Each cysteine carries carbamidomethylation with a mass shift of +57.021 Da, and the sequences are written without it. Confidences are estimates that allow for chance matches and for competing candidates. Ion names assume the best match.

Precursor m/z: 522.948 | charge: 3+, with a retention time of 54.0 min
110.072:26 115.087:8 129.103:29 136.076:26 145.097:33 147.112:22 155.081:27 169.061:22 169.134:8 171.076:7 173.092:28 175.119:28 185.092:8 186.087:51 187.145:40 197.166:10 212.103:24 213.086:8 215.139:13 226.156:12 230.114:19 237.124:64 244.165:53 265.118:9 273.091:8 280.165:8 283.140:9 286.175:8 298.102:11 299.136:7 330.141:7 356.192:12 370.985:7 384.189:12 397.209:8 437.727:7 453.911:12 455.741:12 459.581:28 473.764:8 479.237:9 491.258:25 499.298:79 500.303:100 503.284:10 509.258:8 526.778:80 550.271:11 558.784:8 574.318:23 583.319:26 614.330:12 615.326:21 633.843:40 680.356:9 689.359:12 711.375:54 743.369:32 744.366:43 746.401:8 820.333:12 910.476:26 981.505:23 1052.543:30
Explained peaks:
526.778	y11++
711.375	y7
244.165	y2
187.145	int. TI-CO
633.843	y13++
145.097	a2
1052.543	y11
129.103	y1-H2O
173.092	b2
155.081	b2-H2O
110.072	H immonium
583.319	y12++
910.476	y9
491.258	y10++
212.103	int. TQ-H2O
981.505	y10
574.318	y6
147.112	y1
230.114	int. TQ
215.139	int. TI
356.192	y7++
689.359	y14-NH3++
384.189	b4-H2O
455.741	y9++
226.156	y2-H2O
503.284	y5
283.140	b3-H2O
286.175	int. TIA
Possible identities:
* ATQTIAAAQHAASTPK (prob. 99%)
Chemical formula: C66H111N21O23; Matched intensity: 51%; Organism: Homo sapiens; Residues whose order the peaks leave open: A1-T2, A8-Q9, A12-T14

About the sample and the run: The sample analysed here came from Homo sapiens. Recorded for this sample: material: peripheral blood mononuclear cell nuclear extract; treatment: none (nuclear proteome); extract: nuclear extract, FASP digest; method: label-free, UPS2 spike-in. Fragmentation: HCD.